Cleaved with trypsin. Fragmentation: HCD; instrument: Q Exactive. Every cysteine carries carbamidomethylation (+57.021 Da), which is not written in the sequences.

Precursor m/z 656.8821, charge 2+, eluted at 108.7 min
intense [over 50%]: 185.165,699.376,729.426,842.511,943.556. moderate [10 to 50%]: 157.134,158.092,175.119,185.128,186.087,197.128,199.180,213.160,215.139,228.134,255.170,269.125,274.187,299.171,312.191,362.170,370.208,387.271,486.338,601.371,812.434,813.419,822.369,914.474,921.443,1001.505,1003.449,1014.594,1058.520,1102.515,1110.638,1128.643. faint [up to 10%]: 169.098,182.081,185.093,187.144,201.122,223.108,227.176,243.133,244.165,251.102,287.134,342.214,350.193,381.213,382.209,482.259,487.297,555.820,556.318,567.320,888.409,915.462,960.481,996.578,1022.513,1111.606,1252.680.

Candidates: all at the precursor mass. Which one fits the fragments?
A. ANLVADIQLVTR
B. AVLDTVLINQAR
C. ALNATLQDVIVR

ALNATLQDVIVR, listed as C.

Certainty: 0.99
Explained peaks:
* 175.119 = y1
* 274.187 = y2
* 387.271 = y3
* 486.338 = y4
* 601.371 = y5
* 729.426 = y6
* 842.511 = y7
* 943.556 = y8
* 1014.594 = y9
* 1128.643 = y10
* 185.128 = b2
* 299.171 = b3
* 370.208 = b4
* 158.092 = y1-NH3
* 996.578 = y9-H2O
* 1111.606 = y10-NH3
* 555.820 = y10-H2O++
* 157.134 = a2
* 342.214 = a4
* 185.165 = int(VI-CO)
* 186.087 = int(NA)
* 187.144 = int(TL-CO)
* 197.128 = int(TL-H2O)
* 213.160 = int(VI)
* 215.139 = int(TL)
* 228.134 = int(LN)
* 269.125 = int(NAT-H2O)
* 287.134 = int(NAT)
* 556.318 = y10-H2O++ iso1